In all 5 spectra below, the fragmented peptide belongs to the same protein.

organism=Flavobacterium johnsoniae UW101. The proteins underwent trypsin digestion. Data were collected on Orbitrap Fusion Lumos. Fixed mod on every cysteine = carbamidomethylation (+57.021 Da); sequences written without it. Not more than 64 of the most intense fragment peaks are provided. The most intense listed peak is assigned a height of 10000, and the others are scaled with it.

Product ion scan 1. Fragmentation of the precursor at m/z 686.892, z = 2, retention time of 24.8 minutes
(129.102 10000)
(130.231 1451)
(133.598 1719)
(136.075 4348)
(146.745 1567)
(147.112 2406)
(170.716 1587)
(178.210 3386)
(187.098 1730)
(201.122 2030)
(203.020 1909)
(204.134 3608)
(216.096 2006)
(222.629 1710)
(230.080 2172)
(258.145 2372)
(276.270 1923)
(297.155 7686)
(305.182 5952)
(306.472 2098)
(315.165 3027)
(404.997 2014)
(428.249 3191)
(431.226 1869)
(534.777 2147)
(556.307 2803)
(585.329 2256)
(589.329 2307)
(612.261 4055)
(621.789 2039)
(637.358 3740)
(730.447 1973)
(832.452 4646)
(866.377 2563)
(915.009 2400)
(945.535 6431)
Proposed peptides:
- VSQILKDQGVTGK	99%
Peaks accounted for:
* 129.102 = y1-H2O
* 147.112 = y1
* 201.122 = internal VT
* 204.134 = y2
* 216.096 = internal SQ
* 258.145 = internal GVT
* 297.155 = b3-H2O
* 305.182 = y3
* 315.165 = b3
* 428.249 = b4
* 585.329 = b11^2
* 589.329 = y6
* 637.358 = y12^2
* 832.452 = y8
* 945.535 = y9

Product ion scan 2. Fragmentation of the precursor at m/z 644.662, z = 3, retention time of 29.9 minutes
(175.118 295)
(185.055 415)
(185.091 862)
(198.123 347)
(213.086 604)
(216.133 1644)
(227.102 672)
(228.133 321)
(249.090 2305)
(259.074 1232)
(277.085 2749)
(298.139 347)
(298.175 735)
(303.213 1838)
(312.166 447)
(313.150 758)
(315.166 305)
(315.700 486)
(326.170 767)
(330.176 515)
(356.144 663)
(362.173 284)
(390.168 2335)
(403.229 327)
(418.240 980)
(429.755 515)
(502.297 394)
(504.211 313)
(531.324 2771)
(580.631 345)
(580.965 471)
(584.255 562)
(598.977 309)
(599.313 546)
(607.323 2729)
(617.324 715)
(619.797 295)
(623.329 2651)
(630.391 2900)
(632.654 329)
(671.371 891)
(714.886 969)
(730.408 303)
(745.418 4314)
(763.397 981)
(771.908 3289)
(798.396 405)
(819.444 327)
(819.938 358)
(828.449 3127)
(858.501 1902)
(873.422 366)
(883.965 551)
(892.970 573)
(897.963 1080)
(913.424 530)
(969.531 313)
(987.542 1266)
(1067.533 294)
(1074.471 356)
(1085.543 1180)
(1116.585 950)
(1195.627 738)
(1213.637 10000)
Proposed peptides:
- M(+15.99)EINSKPEELDVLDRK	99%
Peaks accounted for:
* 198.123 = internal SK-H2O
* 213.086 = b2-CH4SO
* 216.133 = internal SK
* 227.102 = internal PE
* 228.133 = internal IN
* 249.090 = a2
* 259.074 = b2-H2O
* 277.085 = b2
* 303.213 = y2
* 312.166 = internal NSK-H2O
* 315.166 = internal INS
* 315.700 = y5^2
* 326.170 = b3-CH4SO
* 330.176 = internal NSK
* 356.144 = internal PEE
* 362.173 = a3
* 390.168 = b3
* 418.240 = y3
* 429.755 = y7^2
* 504.211 = b4
* 531.324 = y4
* 584.255 = internal PEELD
* 607.323 = y10^2
* 623.329 = prec-CH4SO^3
* 630.391 = y5
* 671.371 = y11^2
* 714.886 = y12^2
* 745.418 = y6
* 763.397 = y13-NH3^2
* 771.908 = y13^2
* 819.444 = y14-H2O^2
* 819.938 = y14-NH3^2
* 828.449 = y14^2
* 858.501 = y7
* 883.965 = y15-H2O^2
* 892.970 = y15^2
* 969.531 = y8-H2O
* 987.542 = y8
* 1074.471 = b9
* 1116.585 = y9
* 1195.627 = y10-H2O
* 1213.637 = y10

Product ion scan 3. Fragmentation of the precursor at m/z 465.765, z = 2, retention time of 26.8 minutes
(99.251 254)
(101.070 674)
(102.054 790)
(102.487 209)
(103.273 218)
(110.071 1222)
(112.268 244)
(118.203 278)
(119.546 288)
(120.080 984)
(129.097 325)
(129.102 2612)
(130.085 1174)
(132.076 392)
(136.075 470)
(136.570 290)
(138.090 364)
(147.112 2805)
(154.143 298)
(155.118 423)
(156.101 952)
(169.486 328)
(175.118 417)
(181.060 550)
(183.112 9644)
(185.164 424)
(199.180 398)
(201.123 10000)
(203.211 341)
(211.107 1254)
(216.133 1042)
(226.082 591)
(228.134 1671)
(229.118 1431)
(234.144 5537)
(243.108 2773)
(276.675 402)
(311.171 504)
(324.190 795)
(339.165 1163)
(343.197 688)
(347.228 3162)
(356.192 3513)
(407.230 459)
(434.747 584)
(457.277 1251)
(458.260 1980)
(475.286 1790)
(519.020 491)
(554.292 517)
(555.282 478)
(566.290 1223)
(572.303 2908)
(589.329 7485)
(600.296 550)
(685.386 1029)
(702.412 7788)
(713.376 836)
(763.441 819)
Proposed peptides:
- EVLNQLSK	99%
Peaks accounted for:
* 101.070 = imm Q
* 102.054 = a1
* 129.102 = y1-H2O
* 130.085 = y1-NH3
* 147.112 = y1
* 201.123 = a2
* 211.107 = b2-H2O
* 216.133 = y2-H2O
* 228.134 = internal LN
* 229.118 = b2
* 234.144 = y2
* 243.108 = internal NQ
* 324.190 = b3-H2O
* 343.197 = y6-NH3^2
* 347.228 = y3
* 356.192 = internal LNQ
* 457.277 = y4-H2O
* 458.260 = y4-NH3
* 475.286 = y4
* 566.290 = b5-H2O
* 572.303 = y5-NH3
* 589.329 = y5
* 685.386 = y6-NH3
* 702.412 = y6

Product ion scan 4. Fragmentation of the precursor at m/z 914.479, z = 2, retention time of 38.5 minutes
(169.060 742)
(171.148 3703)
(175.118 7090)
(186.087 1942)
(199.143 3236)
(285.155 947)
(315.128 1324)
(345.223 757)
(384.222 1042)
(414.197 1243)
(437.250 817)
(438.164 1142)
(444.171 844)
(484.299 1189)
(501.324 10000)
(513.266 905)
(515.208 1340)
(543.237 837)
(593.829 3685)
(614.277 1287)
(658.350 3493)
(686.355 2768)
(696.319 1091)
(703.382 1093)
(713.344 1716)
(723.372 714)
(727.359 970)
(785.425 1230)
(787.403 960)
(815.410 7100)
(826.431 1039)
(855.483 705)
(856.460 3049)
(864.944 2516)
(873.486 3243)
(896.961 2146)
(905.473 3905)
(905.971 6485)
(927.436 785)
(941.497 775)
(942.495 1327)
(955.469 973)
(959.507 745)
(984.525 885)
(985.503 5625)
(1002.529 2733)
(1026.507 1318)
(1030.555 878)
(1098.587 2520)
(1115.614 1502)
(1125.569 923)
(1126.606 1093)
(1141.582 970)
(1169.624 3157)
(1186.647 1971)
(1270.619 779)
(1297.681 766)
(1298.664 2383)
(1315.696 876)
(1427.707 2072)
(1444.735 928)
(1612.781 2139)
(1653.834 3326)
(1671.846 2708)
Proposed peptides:
- VVGQEEAIEAVSDAVRR	99%
Peaks accounted for:
* 171.148 = a2
* 175.118 = y1
* 186.087 = internal GQ
* 199.143 = b2
* 285.155 = internal VGQ
* 315.128 = internal GQE
* 384.222 = b4
* 414.197 = internal VGQE
* 437.250 = y8^2
* 444.171 = internal GQEE
* 484.299 = y4-NH3
* 501.324 = y4
* 513.266 = b5
* 593.829 = y11^2
* 658.350 = y12^2
* 686.355 = y6-NH3
* 696.319 = b7-NH3
* 703.382 = y6
* 713.344 = b7
* 785.425 = y7-NH3
* 815.410 = y15^2
* 826.431 = b8
* 855.483 = y8-H2O
* 856.460 = y8-NH3
* 864.944 = y16^2
* 873.486 = y8
* 905.473 = prec-H2O^2
* 905.971 = prec-NH3^2
* 955.469 = b9
* 984.525 = y9-H2O
* 985.503 = y9-NH3
* 1002.529 = y9
* 1026.507 = b10
* 1098.587 = y10-NH3
* 1115.614 = y10
* 1125.569 = b11
* 1169.624 = y11-NH3
* 1186.647 = y11
* 1297.681 = y12-H2O
* 1298.664 = y12-NH3
* 1315.696 = y12
* 1427.707 = y13-NH3
* 1444.735 = y13
* 1612.781 = y15-NH3
* 1653.834 = b16

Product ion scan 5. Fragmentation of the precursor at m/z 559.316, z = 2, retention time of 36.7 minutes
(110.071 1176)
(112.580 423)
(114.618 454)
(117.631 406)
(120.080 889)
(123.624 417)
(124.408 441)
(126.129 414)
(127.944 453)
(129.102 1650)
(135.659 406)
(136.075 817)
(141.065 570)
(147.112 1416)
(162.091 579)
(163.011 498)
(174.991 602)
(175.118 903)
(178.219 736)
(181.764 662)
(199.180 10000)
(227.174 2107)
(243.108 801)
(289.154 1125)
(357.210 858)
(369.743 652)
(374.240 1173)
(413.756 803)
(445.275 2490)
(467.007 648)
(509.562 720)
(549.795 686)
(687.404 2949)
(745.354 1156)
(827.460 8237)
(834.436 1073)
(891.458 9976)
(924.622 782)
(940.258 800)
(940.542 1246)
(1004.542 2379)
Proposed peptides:
- ILGM(+15.99)ELANLK	99%
Peaks accounted for:
* 129.102 = y1-H2O
* 147.112 = y1
* 199.180 = a2
* 227.174 = b2
* 357.210 = y3-NH3
* 374.240 = y3
* 445.275 = y4
* 687.404 = y6
* 827.460 = y8-CH4SO
* 834.436 = y7
* 891.458 = y8
* 940.542 = y9-CH4SO
* 1004.542 = y9

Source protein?
Chaperone protein ClpB (clpB, A5FED1).

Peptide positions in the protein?
VSQILKDQGVTGK (120-132), MEINSKPEELDVLDRK (401-416), ILGMELANLK (438-447), VVGQEEAIEAVSDAVRR (568-584), EVLNQLSK (828-835).

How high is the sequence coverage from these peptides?
64 of the 867 residues, or 7%.